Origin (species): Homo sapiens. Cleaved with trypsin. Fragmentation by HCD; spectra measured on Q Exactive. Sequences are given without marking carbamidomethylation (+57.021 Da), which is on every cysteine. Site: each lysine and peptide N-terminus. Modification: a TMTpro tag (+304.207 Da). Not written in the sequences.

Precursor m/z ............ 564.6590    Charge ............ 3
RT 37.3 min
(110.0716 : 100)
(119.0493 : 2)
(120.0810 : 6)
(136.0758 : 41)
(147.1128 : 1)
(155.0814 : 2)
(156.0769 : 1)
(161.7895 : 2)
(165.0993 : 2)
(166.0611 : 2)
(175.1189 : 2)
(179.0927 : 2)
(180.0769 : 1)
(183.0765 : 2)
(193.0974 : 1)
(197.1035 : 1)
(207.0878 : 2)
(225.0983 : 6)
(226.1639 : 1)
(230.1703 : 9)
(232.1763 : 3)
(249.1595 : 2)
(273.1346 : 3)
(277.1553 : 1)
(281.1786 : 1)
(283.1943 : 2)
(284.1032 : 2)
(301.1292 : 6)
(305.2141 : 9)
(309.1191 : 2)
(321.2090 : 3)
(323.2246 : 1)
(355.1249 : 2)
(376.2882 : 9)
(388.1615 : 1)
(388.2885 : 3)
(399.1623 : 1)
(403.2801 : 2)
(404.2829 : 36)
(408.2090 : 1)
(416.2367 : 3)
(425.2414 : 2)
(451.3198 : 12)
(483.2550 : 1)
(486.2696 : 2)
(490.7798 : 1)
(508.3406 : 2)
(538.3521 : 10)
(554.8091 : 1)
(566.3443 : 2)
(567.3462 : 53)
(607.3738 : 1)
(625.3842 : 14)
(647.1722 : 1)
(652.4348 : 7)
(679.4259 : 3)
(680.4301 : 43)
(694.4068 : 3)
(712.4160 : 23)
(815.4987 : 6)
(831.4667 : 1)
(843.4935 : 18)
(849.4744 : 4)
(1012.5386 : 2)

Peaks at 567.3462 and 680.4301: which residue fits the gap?
Gap 113.0839: leucine or isoleucine (L/I), residue mass 113.0841.

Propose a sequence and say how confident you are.
1. VYIYHSSSK: 99%

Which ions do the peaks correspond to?
110.0716: imm(H) | 567.3462: b(2) | 680.4301: b(3) | 136.0758: imm(Y) | 404.2829: b(1) | 712.4160: y(4) | 843.4935: b(4) | 625.3842: y(3) | 451.3198: y(1) | 538.3521: y(2) | 305.2141: cleaved tag | 376.2882: a(1) | 652.4348: a(3) | 225.0983: internal-HS | 301.1292: internal-YH | 815.4987: a(4) | 849.4744: y(5) | 416.2367: y(5)-H2O++ | 273.1346: internal-YH-CO | 694.4068: y(4)-H2O | 425.2414: y(5)++ | 249.1595: internal-YI-CO | 207.0878: internal-HS-H2O | 1012.5386: y(6) | 607.3738: y(3)-H2O | 197.1035: internal-HS-CO | 388.1615: internal-YHS | 490.7798: b(5)++ | 831.4667: y(5)-H2O | 399.1623: internal-HSSS | 226.1639: y(1)++ | 277.1553: internal-YI